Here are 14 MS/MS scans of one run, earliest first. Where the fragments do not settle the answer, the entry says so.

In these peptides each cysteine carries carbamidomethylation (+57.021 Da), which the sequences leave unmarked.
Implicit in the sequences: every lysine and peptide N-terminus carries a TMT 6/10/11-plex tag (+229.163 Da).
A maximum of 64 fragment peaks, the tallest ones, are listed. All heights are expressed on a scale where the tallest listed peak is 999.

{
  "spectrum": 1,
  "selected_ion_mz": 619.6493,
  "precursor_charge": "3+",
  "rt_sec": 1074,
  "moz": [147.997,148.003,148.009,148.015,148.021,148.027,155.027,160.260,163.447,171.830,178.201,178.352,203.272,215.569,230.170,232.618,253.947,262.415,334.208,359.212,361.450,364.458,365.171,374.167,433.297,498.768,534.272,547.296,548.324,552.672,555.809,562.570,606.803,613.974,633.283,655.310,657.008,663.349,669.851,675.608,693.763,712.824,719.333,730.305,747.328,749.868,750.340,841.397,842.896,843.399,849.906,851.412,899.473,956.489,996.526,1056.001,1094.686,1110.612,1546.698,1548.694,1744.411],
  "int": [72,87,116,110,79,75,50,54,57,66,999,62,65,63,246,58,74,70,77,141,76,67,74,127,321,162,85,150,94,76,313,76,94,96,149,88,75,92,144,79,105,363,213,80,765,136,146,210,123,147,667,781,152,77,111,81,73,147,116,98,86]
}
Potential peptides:
* ECNNPPPRDDGK (99%)
Annotated peaks: 747.328 = b(4); 712.824 = b(10)^2+; 433.297 = y(2); 555.809 = y(8)^2+; 230.170 = intact tag; 719.333 = a(4); 498.768 = y(7)-17^2+; 899.473 = y(6)-17; 547.296 = y(8)-17^2+; 633.283 = b(3); 1110.612 = y(8); 669.851 = y(10)^2+; 359.212 = b(1); 749.868 = y(11)^2+; 996.526 = y(7)-17; 613.974 = prec-17^3+; 548.324 = y(3); 663.349 = y(4); 655.310 = b(9)^2+; 730.305 = b(4)-17

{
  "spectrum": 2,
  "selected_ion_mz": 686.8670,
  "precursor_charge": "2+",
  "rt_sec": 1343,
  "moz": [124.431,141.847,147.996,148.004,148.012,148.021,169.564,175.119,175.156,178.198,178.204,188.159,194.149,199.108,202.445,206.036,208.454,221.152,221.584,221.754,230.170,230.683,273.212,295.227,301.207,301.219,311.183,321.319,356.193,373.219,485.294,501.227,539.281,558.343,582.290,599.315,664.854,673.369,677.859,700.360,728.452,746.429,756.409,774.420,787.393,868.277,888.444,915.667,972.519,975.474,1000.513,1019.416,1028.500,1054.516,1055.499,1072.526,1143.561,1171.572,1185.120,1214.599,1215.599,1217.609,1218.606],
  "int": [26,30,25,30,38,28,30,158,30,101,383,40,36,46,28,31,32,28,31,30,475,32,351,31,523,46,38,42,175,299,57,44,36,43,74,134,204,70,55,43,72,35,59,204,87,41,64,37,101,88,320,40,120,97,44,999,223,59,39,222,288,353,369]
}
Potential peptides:
* APSTSTPEPTR (99%)
Annotated peaks: 1072.526 = y(10); 301.207 = b(1); 230.170 = intact tag; 273.212 = a(1); 1000.513 = b(8); 373.219 = y(3); 774.420 = b(6); 356.193 = y(3)-17; 175.119 = y(1); 599.315 = y(5); 972.519 = a(8); 1054.516 = y(10)-18; 975.474 = y(9); 787.393 = y(7); 582.290 = y(5)-17; 673.369 = b(5); 888.444 = y(8); 756.409 = b(6)-18; 485.294 = b(3); 677.859 = prec-18^2+; 199.108 = TP internal; 1055.499 = y(10)-17; 700.360 = y(6); 746.429 = a(6)

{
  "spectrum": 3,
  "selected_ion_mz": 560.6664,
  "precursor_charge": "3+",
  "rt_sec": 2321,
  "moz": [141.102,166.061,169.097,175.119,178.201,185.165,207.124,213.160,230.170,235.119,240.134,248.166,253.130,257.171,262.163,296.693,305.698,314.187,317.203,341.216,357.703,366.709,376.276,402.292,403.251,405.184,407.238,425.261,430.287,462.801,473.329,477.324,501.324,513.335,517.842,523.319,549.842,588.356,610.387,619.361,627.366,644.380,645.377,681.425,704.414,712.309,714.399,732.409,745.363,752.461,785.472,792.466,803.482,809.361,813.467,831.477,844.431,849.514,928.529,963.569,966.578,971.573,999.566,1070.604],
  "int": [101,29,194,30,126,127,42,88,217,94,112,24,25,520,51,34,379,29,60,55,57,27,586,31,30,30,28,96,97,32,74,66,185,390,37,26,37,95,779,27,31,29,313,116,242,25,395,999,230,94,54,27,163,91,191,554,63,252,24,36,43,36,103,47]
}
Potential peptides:
* SLASGSVPAAPHK (99%)
Annotated peaks: 732.409 = b(6); 610.387 = y(3); 376.276 = y(1); 831.477 = b(7); 257.171 = y(2)^2+; 714.399 = b(6)-18; 513.335 = y(2); 305.698 = y(3)^2+; 645.377 = b(5); 849.514 = y(6); 704.414 = a(6); 230.170 = intact tag; 169.097 = PA internal; 813.467 = b(7)-18; 501.324 = b(3); 803.482 = a(7); 681.425 = y(4); 240.134 = PAA internal; 999.566 = b(9); 141.102 = PA-28 internal; 430.287 = b(2); 425.261 = y(6)^2+; 588.356 = b(4); 235.119 = PH internal; 752.461 = y(5); 473.329 = a(3); 317.203 = b(1); 341.216 = y(4)^2+; 1070.604 = b(10); 207.124 = PH-28 internal; 971.573 = a(9); 402.292 = a(2); 627.366 = b(5)-18; 928.529 = b(8)

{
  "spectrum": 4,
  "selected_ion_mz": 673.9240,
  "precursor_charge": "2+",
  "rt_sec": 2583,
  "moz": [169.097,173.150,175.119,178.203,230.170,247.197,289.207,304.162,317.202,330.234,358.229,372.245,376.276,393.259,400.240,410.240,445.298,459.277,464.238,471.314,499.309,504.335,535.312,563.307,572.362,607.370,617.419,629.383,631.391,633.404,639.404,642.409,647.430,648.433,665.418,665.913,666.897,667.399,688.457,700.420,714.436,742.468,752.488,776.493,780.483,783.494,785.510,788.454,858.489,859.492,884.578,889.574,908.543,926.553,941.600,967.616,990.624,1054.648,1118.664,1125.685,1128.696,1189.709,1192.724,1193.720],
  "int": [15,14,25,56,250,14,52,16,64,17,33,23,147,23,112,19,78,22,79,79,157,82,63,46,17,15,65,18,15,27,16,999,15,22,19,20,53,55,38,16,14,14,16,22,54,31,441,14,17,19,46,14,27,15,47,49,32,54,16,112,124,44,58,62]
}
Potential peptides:
* QTLQSAIK (90%)
Annotated peaks: 230.170 = intact tag; 376.276 = y(1); 358.229 = b(1); 459.277 = b(2); 665.418 = prec-17^2+; 330.234 = a(1); 858.489 = b(6); 572.362 = b(3); 700.420 = b(4); 647.430 = y(4)

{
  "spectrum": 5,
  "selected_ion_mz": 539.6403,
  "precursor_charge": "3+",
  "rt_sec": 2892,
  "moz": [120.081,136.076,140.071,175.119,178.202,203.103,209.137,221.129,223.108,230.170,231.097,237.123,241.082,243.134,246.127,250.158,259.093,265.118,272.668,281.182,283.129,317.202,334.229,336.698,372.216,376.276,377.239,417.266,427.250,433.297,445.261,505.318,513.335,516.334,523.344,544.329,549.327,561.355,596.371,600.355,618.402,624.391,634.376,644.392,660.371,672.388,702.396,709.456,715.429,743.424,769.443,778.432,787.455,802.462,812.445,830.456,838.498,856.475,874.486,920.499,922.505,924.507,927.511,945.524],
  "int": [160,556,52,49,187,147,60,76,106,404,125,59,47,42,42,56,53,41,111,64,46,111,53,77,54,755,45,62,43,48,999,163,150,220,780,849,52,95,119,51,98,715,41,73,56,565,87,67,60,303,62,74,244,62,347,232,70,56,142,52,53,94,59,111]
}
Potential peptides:
* SQVQASYTFK (99%)
Annotated peaks: 445.261 = b(2); 544.329 = b(3); 523.344 = y(2); 376.276 = y(1); 624.391 = y(3); 672.388 = b(4); 136.076 = imm Y; 230.170 = intact tag; 812.445 = b(6)-18; 743.424 = b(5); 787.455 = y(4); 830.456 = b(6); 516.334 = a(3); 120.081 = imm F; 874.486 = y(5); 317.202 = b(1); 945.524 = y(6); 644.392 = a(4); 802.462 = a(6); 417.266 = a(2); 769.443 = y(4)-18; 715.429 = a(5); 927.511 = y(6)-18; 237.123 = YT-28 internal; 856.475 = y(5)-18; 427.250 = b(2)-18; 265.118 = YT internal

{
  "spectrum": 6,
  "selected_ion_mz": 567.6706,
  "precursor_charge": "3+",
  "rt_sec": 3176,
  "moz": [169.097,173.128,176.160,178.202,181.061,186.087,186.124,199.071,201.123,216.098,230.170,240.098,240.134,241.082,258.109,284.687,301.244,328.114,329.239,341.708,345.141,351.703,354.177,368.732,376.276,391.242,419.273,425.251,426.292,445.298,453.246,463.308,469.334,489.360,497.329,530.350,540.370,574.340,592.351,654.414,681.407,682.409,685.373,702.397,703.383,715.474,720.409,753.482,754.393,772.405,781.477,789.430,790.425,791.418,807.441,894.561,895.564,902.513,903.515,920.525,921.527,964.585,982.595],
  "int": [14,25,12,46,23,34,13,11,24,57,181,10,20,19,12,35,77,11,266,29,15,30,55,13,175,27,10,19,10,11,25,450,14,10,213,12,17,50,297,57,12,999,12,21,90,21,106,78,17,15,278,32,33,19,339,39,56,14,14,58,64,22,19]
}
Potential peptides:
* VPAANVLSQESK (99%)
Annotated peaks: 682.409 = b(5); 463.308 = y(2); 807.441 = y(5); 592.351 = y(3); 781.477 = b(6); 329.239 = b(1); 497.329 = b(3); 230.170 = intact tag; 376.276 = y(1); 720.409 = y(4); 703.383 = y(4)-17; 753.482 = a(6); 301.244 = a(1); 921.527 = y(6) M+1; 920.525 = y(6); 654.414 = a(5); 216.098 = SQ internal; 354.177 = PAAN internal; 574.340 = y(3)-18; 894.561 = b(7); 186.087 = AN internal; 789.430 = y(5)-18; 351.703 = y(4)-18^2+; 453.246 = PAANV internal; 173.128 = LS-28 internal; 201.123 = LS internal; 702.397 = y(4)-18; 240.134 = PAA internal; 345.141 = SQE internal; 469.334 = a(3); 903.515 = y(6)-18 M+1; 902.513 = y(6)-18; 169.097 = PA internal; 258.109 = QE internal; 445.298 = y(2)-18; 240.098 = QE-18 internal; 426.292 = b(2)

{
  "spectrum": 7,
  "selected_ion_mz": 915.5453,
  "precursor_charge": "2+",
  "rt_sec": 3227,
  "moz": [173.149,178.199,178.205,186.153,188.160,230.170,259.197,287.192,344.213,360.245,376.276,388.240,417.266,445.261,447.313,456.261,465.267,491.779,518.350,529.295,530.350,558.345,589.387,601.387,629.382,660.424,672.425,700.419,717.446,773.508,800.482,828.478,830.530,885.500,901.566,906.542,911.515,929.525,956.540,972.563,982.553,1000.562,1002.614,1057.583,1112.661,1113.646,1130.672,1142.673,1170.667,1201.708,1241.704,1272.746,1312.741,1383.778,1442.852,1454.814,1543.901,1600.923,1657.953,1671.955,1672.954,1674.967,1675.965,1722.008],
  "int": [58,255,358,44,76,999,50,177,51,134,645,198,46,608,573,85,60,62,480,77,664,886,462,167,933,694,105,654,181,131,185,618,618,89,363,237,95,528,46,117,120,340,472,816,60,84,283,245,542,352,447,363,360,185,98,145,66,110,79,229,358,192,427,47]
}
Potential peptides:
* GTGIAAQTAGIAAAAK (99%)
Annotated peaks: 230.170 = intact tag; 629.382 = b(5); 558.345 = b(4); 1057.583 = b(10); 660.424 = y(5); 530.350 = a(4); 700.419 = b(6); 376.276 = y(1); 828.478 = b(7); 830.530 = y(7); 445.261 = b(3); 447.313 = y(2); 1170.667 = b(11); 929.525 = b(8); 518.350 = y(3); 1002.614 = y(9); 589.387 = y(4); 1241.704 = b(12); 1272.746 = y(12); 901.566 = y(8); 1312.741 = b(13); 1201.708 = y(11); 1000.562 = b(9); 1130.672 = y(10); 1142.673 = a(11); 906.542 = prec-18^2+; 388.240 = b(2); 1383.778 = b(14); 800.482 = a(7); 287.192 = b(1); 601.387 = a(5); 1454.814 = b(15); 360.245 = a(2); 773.508 = y(6); 982.553 = b(9)-18; 972.563 = a(9); 672.425 = a(6); 1442.852 = y(14); 911.515 = b(8)-18; 1113.646 = y(10)-17; 1543.901 = y(15); 1112.661 = y(10)-18; 259.197 = a(1); 417.266 = a(3)

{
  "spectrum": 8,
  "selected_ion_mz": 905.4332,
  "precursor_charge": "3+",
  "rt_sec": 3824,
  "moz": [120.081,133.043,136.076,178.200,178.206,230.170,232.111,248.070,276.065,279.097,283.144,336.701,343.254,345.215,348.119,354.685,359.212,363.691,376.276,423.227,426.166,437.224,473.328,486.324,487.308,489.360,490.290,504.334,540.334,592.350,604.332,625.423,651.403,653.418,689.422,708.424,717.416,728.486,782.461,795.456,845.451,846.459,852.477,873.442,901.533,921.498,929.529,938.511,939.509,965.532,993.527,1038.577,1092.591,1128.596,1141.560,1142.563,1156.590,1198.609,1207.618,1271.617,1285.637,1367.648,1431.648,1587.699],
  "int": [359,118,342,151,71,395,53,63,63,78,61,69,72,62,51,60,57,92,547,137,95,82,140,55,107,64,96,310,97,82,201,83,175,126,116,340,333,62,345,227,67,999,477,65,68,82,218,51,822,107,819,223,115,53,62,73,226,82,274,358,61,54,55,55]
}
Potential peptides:
* TNHSGFLFGFGDGGGGPTQTM[+15.9949]LDR (60%)
* EM[+15.9949]ESRDEEVEEARQSCQK (15%)
The fragments do not clearly separate these candidates.
Annotated peaks (top candidate): 230.170 = intact tag; 120.081 = imm F; 363.691 = b(5)^2+; 437.224 = b(6)^2+; 1142.563 = y(12)-64 M+1; 845.451 = a(6); 873.442 = b(6); 1141.560 = y(12)-64; 354.685 = b(5)-18^2+
Likely interfering peptide: LM[+15.9949]NIEFYDCSCVSGSGFQK/3 at m/z 906.10, with 376.276 = y(1); 490.290 = b(2); 504.334 = y(2); 604.332 = b(3); 651.403 = y(3); 708.424 = y(4); 717.416 = b(4); 795.456 = y(5); 846.459 = b(5); 852.477 = y(6); 939.509 = y(7); 993.527 = b(6); 1038.577 = y(8); 1156.590 = b(7); 1198.609 = y(9); 1271.617 = b(8); 1285.637 = y(10); 1431.648 = b(9)

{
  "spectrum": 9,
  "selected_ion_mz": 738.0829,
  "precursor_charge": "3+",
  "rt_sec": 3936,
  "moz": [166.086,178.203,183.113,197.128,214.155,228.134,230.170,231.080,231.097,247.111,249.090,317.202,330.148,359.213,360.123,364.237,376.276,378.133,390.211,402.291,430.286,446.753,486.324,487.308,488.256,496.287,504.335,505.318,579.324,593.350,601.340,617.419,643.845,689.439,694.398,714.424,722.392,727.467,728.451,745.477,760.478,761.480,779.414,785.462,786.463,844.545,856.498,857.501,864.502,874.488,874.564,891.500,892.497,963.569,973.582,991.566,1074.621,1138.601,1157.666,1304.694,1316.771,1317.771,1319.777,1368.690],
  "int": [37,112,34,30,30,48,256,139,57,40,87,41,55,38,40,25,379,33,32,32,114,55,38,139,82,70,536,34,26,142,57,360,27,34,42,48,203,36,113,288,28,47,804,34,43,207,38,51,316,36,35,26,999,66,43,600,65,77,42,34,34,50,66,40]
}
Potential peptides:
* SLYEGLVM[+15.9949]TEVQIQK (99%)
Annotated peaks: 892.497 = b(6); 779.414 = b(5); 991.566 = b(7); 504.335 = y(2); 376.276 = y(1); 617.419 = y(3); 864.502 = a(6); 745.477 = y(4); 230.170 = intact tag; 844.545 = y(5); 722.392 = b(4); 593.350 = b(3); 487.308 = y(2)-17; 231.080 = M[+15.9949]T-18 internal; 430.286 = b(2); 728.451 = y(4)-17; 249.090 = M[+15.9949]T internal; 1138.601 = b(8); 963.569 = a(7); 231.097 = TE internal; 228.134 = VQ internal; 973.582 = y(6); 1157.666 = y(8)-64; 694.398 = a(4); 317.202 = b(1); 1368.690 = b(10); 360.123 = M[+15.9949]TE-18 internal; 247.111 = VM[+15.9949] internal; 486.324 = y(2)-18; 874.488 = b(6)-18; 727.467 = y(4)-18; 1304.694 = b(10)-64; 378.133 = M[+15.9949]TE internal; 402.291 = a(2)
Likely interfering peptide: EEILAALEK/2 at m/z 737.45, with 488.256 = b(2); 505.318 = y(2); 601.340 = b(3); 689.439 = y(4); 714.424 = b(4); 760.478 = y(5); 785.462 = b(5); 856.498 = b(6)

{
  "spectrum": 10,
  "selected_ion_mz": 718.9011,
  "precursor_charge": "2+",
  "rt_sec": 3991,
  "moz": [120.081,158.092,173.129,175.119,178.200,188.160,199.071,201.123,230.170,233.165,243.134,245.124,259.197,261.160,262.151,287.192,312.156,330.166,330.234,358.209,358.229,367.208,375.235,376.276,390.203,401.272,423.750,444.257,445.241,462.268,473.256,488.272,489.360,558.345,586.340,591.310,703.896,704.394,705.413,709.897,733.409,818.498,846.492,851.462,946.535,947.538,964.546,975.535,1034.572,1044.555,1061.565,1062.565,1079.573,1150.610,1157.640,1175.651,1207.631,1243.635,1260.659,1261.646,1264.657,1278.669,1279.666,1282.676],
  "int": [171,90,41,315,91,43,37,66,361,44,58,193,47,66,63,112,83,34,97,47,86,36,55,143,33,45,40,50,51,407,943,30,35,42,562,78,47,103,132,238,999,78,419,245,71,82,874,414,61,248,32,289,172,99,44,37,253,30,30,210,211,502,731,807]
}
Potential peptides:
* GADIFLESLSR (99%)
Annotated peaks: 733.409 = b(5); 473.256 = b(3); 964.546 = y(8); 586.340 = b(4); 846.492 = b(6); 975.535 = b(7); 462.268 = y(4); 230.170 = intact tag; 175.119 = y(1); 1062.565 = b(8); 1044.555 = b(8)-18; 851.462 = y(7); 709.897 = prec-18^2+; 245.124 = y(2)-17; 1079.573 = y(9); 120.081 = imm F; 705.413 = a(5); 287.192 = b(1); 704.394 = y(6); 1150.610 = y(10); 330.234 = a(2); 158.092 = y(1)-17; 358.229 = b(2); 312.156 = LES-18 internal; 947.538 = a(7); 591.310 = y(5); 818.498 = a(6); 946.535 = y(8)-18; 261.160 = IF internal; 201.123 = SL internal; 262.151 = y(2); 1034.572 = a(8); 243.134 = LE internal; 375.235 = y(3); 445.241 = y(4)-17; 444.257 = y(4)-18; 259.197 = a(1); 358.209 = y(3)-17; 233.165 = IF-28 internal; 1157.640 = b(9)-18; 558.345 = a(4); 173.129 = SL-28 internal; 1175.651 = b(9); 330.166 = LES internal; 390.203 = FLE internal; 1061.565 = y(9)-18

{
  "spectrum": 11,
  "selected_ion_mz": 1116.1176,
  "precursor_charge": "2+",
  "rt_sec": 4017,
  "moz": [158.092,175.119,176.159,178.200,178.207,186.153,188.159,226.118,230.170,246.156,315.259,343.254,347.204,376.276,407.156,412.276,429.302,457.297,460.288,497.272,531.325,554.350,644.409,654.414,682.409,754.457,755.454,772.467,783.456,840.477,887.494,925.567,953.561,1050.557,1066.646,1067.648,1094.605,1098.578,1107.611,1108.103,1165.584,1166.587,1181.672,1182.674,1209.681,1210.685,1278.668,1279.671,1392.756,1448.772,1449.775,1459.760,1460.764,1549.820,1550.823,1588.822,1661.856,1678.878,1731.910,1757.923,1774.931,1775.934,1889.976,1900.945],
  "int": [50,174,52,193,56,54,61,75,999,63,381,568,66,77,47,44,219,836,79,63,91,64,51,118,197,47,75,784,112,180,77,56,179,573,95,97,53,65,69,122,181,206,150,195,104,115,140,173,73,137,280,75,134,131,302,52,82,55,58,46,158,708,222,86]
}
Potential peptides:
* LNPQTGLIDYDQLALTAR (99%)
Annotated peaks: 230.170 = intact tag; 457.297 = b(2); 772.467 = y(7); 1050.557 = y(9); 343.254 = b(1); 315.259 = a(1); 429.302 = a(2); 1166.587 = y(10) M+1; 682.409 = b(4); 1182.674 = b(9) M+1; 1165.584 = y(10); 840.477 = b(6); 953.561 = b(7); 175.119 = y(1); 1279.671 = y(11) M+1; 1774.931 = y(16); 1181.672 = b(9); 1278.668 = y(11); 1448.772 = y(13); 1549.820 = y(14); 1108.103 = prec-17^2+ M+1; 654.414 = a(4); 783.456 = b(5); 1067.648 = b(8) M+1; 1066.646 = b(8); 531.325 = y(5); 460.288 = y(4); 887.494 = y(8); 226.118 = PQ internal; 1459.760 = b(11); 1107.611 = prec-17^2+; 347.204 = y(3); 554.350 = b(3); 497.272 = PQTGL internal; 246.156 = y(2); 925.567 = a(7); 644.409 = y(6); 158.092 = y(1)-17; 407.156 = YDQ internal; 754.457 = y(7)-18

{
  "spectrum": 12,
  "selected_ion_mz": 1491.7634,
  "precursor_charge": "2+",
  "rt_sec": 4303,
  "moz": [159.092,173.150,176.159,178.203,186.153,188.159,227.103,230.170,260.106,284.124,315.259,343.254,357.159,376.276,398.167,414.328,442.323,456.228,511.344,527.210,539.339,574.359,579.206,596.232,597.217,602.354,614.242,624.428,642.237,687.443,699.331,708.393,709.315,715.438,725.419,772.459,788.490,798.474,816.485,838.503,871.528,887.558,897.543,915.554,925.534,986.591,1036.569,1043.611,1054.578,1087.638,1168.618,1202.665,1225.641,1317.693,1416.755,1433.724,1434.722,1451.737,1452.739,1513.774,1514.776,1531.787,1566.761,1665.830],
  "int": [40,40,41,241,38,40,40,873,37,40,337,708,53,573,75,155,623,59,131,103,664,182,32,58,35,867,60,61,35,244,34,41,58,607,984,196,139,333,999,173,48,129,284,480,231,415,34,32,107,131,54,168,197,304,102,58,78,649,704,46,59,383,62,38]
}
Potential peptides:
* LVCLTVATDDVDPEGNESIWYK (99%)
Annotated peaks: 816.485 = b(5); 725.419 = y(3); 230.170 = intact tag; 602.354 = b(3); 343.254 = b(1); 1452.739 = y(10) M+1; 539.339 = y(2); 1451.737 = y(10); 442.323 = b(2); 715.438 = b(4); 376.276 = y(1); 915.554 = b(6); 986.591 = b(7); 1531.787 = b(12); 315.259 = a(1); 798.474 = b(5)-18; 1317.693 = b(10); 897.543 = b(6)-18; 687.443 = a(4); 925.534 = y(5); 1225.641 = y(8); 574.359 = a(3); 838.503 = y(4); 1202.665 = b(9); 414.328 = a(2); 788.490 = a(5); 1087.638 = b(8); 887.558 = a(6); 1054.578 = y(6); 527.210 = PEGNE internal; 1416.755 = b(11); 1434.722 = y(10)-17; 398.167 = PEGN internal; 1566.761 = y(11); 614.242 = PEGNES internal; 1514.776 = b(12)-18 M+1; 1433.724 = y(10)-18; 1168.618 = y(7); 1513.774 = b(12)-18; 708.393 = y(3)-17; 159.092 = imm W; 284.124 = PEG internal; 227.103 = PE internal; 1665.830 = y(12); 260.106 = VC internal; 1036.569 = y(6)-18

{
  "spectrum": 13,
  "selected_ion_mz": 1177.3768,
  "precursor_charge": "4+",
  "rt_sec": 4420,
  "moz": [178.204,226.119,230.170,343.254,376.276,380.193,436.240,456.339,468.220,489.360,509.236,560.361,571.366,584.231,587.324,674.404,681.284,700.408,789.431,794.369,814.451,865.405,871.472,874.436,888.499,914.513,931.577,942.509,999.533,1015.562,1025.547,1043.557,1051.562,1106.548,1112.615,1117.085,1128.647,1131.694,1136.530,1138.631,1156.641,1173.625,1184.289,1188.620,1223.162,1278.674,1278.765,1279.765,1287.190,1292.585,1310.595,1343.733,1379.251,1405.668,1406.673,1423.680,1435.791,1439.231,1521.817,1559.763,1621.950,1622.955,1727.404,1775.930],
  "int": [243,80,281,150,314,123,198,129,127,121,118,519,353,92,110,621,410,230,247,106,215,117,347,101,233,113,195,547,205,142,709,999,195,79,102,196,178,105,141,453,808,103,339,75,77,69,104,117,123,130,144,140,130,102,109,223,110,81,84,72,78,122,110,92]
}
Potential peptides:
* ILDENGATLPPGQEGDIALQVLPERPFGLFTHYVDNPSK (99%)
Annotated peaks: 1043.557 = b(8); 1156.641 = b(9); 1025.547 = b(8)-18; 674.404 = y(4); 942.509 = b(7); 560.361 = y(3); 1138.631 = b(9)-18; 571.366 = b(3); 871.472 = b(6); 1184.289 = y(30)^3+; 376.276 = y(1); 230.170 = intact tag; 789.431 = y(5); 888.499 = y(6); 700.408 = b(4); 814.451 = b(5); 436.240 = y(6)-17^2+; 1117.085 = y(17)^2+; 1051.562 = y(7); 1128.647 = a(9); 343.254 = b(1); 1015.562 = a(8); 1343.733 = y(21)^2+; 1379.251 = y(22)^2+; 456.339 = b(2); 380.193 = PPGQ internal; 1287.190 = y(20)^2+; 509.236 = PPGQE internal; 914.513 = a(7); 1435.791 = y(23)^2+; 1727.404 = y(29)^2+; 1173.625 = y(18)^2+; 1775.930 = y(30)^2+; 584.231 = PGQEGD internal; 1521.817 = y(25)^2+; 1223.162 = y(19)^2+; 1188.620 = y(8); 1278.674 = y(20)-17^2+

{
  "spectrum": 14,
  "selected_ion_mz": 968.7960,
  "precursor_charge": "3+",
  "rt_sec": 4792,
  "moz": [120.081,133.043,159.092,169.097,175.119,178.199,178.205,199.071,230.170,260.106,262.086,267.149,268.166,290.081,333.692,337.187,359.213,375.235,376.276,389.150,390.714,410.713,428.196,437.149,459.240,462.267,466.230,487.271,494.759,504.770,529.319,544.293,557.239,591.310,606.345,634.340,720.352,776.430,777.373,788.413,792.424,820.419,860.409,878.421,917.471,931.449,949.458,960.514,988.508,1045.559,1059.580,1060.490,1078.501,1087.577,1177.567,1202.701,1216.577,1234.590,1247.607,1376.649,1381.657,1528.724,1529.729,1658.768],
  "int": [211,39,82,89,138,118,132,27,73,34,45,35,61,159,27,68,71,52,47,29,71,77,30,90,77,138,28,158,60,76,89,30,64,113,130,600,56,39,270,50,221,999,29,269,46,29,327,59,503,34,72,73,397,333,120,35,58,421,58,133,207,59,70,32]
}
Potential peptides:
* EQFWPAVCEFFGVEATGEESSIR (99%)
Annotated peaks: 820.419 = b(4); 634.340 = b(3); 988.508 = b(6); 1234.590 = y(12); 1078.501 = y(10); 1087.577 = b(7); 949.458 = y(9); 777.373 = y(7); 878.421 = y(8); 792.424 = a(4); 120.081 = imm F; 1381.657 = y(13); 290.081 = CE internal; 487.271 = b(2); 175.119 = y(1); 462.267 = y(4); 1376.649 = b(9); 606.345 = a(3); 1177.567 = y(11); 591.310 = y(5); 437.149 = CEF internal; 169.097 = PA internal; 159.092 = imm W; 1060.490 = y(10)-18; 230.170 = intact tag; 1059.580 = a(7); 359.213 = b(1); 1529.729 = y(14) M+1; 557.239 = PAVCE internal; 268.166 = PAV internal; 960.514 = a(6); 1528.724 = y(14); 1216.577 = y(12)-18; 1247.607 = b(8); 720.352 = y(6); 375.235 = y(3); 917.471 = b(5); 262.086 = CE-28 internal; 133.043 = imm C(cam); 260.106 = VC internal; 428.196 = PAVC internal; 860.409 = y(8)-18; 389.150 = VCE internal; 931.449 = y(9)-18; 466.230 = y(9)-18^2+

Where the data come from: The biological material was derived from Mus musculus. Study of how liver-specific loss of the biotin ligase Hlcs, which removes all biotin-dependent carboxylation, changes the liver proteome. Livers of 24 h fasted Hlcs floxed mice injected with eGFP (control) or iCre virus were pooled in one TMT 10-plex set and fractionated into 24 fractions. Sample details: run type: fraction series; material: liver; genotype: Hlcs floxed; time: 24 h fasted; tmt mix: eGFP-injected control and iCre-injected Hlcs liver knockout; fraction: 7. Digestion was done with trypsin. The spectra come from Orbitrap Fusion Lumos, and fragmentation was by HCD.